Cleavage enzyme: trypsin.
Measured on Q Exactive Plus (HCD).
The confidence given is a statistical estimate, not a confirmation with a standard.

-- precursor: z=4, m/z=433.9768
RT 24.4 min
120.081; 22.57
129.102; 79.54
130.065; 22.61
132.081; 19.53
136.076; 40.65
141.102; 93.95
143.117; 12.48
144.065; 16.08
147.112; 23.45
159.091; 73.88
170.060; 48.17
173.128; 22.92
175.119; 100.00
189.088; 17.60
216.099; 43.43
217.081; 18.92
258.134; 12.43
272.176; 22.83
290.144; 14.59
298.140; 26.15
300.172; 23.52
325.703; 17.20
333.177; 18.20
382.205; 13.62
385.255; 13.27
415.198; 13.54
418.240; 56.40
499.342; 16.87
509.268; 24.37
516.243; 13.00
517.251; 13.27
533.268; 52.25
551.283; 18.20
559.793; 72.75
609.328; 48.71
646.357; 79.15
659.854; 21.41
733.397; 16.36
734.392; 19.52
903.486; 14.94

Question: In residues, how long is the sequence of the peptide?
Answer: Length: 14 residues.

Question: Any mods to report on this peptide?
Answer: No, there is none to report.

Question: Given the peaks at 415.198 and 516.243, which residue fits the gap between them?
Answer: The distance between the peaks is 101.045, which fits the residue mass of threonine (T), 101.048.

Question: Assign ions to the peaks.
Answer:
159.091,imm. W
175.119,y1+
189.088,int DT-CO
216.099,int TN
217.081,int DT
258.134,y4-H2O++
272.176,a2+
290.144,y2+
300.172,b2+
415.198,b3+
418.240,y3+
509.268,y8++
516.243,b4+
533.268,y4+
551.283,y9-NH3++
559.793,y9++
609.328,y10++
646.357,y5+
659.854,y11++
903.486,y7+

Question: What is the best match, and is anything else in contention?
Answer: LWDTVTNEKLDKDR
Match confidence: 99%

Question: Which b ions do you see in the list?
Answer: b2, b3 and b4.

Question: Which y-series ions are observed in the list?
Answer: y1, y2, y3, y4, y5, y7, y8, y9, y10 and y11.